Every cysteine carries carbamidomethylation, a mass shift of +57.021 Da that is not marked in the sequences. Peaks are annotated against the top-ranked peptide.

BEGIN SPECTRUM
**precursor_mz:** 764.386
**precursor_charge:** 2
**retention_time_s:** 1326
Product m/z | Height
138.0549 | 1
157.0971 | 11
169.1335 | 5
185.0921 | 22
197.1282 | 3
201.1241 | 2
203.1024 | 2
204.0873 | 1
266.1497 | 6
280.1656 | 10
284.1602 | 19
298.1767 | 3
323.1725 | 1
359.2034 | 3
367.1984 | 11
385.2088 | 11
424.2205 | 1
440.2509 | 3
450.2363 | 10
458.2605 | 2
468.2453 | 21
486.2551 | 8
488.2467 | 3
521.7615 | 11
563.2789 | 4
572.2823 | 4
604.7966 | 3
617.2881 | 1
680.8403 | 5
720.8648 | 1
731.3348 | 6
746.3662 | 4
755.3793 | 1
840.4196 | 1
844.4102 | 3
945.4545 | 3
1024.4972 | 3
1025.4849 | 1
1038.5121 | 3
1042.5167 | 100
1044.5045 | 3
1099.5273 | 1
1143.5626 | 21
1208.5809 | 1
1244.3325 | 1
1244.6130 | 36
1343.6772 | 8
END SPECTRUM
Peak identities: 203.1024 = y2 +PS, 359.2034 = y3 +R, 488.2467 = y4 +E, 617.2881 = y5 +E, 731.3348 = y6 +N, 844.4102 = y7 +I, 945.4545 = y8 +T, 1042.5167 = y9 +P, 521.7615 = y9^2, 1143.5626 = y10 +T, 572.2823 = y10^2, 1244.6130 = y11 +T, 1343.6772 = y12 +V, 720.8648 = y13^2 +P, 185.0921 = b2 +SP, 284.1602 = b3 +V, 385.2088 = b4 +T, 486.2551 = b5 +T, 1024.4972 = y9-H2O, 1025.4849 = y9-NH3, 563.2789 = y10-H2O^2, 266.1497 = b3-H2O, 367.1984 = b4-H2O, 468.2453 = b5-H2O, 157.0971 = a2, 458.2605 = a5, 755.3793 = precursor-H2O^2, 169.1335 = internal PV-CO, 197.1282 = internal PV, 201.1241 = internal VT, 280.1656 = internal PVT-H2O, 298.1767 = internal PVT
Best match: SPVTTPTINEERPS (almost certain, 99%)
Mods: none
Intensity explained: 89%
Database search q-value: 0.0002
Precursor neutral mass: 1526.757 Da

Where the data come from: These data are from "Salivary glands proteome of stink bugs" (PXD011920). Salivary glands of four mature females per species dissected, sonicated in extraction buffer, centrifuged; reduced, alkylated, 2D Clean-Up Kit, in-solution trypsin digestion; nanoLC-ESI Q Exactive Plus, positive mode. Protein cleavage by trypsin. The measurements were made on Q Exactive Plus.